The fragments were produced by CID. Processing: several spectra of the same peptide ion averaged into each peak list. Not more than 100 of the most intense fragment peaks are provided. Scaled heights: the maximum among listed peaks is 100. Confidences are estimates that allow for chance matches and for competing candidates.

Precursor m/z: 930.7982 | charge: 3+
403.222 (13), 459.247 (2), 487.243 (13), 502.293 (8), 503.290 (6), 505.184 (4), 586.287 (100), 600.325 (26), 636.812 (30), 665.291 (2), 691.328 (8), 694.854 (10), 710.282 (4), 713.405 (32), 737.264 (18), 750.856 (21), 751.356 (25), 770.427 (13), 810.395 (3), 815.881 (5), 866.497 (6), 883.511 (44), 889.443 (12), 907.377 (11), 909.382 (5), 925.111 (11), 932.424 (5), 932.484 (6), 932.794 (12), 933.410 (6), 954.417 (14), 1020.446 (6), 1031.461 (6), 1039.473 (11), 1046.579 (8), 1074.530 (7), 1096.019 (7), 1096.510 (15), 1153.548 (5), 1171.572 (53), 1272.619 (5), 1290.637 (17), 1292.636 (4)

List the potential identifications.
TGQSLIIGIYDEPMTPGQC[+57.0215]NLVVER (near certain)

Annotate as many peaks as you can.
y3 403.22; a5 459.25; b5 487.24; y4 502.29; internal YDEP 505.18; y10²⁺ 586.29; b6 600.33; y11²⁺ 636.81; b7 713.41; y13²⁺ 750.86; y13²⁺ isotope 751.36; b8 770.43; b9 883.51; y7 889.44; p-NH3³⁺ 925.11; y16²⁺ 954.42; y18²⁺ 1039.47; b10 1046.58; y9 1074.53; y19²⁺ 1096.02; y19²⁺ isotope 1096.51; y10-H2O 1153.55; y10 1171.57; y11 1272.62; b12 1290.64

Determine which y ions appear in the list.
y3, y4, y7, y9, y10, y11, y13, y16, y18 and y19.

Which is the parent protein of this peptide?
Profilin-1 (PRO1, P35081), residues 97 to 121.

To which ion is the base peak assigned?
The signal at m/z 586.287 corresponds to y10²⁺, namely the last 10 residues (PGQCNLVVER), charge 2+.